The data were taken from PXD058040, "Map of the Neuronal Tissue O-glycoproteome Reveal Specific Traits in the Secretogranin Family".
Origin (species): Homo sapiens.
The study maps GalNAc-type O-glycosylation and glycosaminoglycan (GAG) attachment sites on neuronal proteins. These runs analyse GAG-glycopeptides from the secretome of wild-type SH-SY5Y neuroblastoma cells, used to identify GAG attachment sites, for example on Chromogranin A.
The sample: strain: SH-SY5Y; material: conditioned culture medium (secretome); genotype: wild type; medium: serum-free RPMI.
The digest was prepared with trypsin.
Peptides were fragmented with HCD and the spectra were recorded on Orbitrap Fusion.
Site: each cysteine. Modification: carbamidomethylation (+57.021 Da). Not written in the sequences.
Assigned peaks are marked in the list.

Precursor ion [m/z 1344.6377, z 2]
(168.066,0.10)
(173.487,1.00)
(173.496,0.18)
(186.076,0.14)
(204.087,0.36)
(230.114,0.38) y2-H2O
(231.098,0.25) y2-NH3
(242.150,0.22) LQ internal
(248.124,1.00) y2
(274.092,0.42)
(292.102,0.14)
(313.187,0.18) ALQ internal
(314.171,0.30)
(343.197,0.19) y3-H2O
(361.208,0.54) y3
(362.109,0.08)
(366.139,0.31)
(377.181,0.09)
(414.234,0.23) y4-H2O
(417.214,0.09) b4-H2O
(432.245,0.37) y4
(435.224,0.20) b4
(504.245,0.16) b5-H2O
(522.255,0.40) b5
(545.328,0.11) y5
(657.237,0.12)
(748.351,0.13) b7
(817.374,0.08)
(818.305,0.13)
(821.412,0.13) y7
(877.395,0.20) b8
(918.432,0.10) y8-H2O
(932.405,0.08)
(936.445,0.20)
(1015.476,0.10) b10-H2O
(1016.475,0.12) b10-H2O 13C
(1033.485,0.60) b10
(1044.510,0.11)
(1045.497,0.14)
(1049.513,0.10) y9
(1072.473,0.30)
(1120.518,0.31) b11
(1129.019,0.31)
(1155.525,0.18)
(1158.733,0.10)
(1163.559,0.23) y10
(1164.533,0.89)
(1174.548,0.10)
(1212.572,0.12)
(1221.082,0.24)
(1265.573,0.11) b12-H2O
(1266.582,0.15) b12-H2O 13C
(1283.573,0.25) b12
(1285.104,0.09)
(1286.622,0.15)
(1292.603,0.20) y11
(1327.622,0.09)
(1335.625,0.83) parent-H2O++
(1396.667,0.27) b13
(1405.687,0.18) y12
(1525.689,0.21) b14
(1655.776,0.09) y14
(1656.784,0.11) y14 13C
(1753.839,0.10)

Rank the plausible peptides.
- YGTISPEEGVSYLENLDEM(+15.99)IALQT | 99%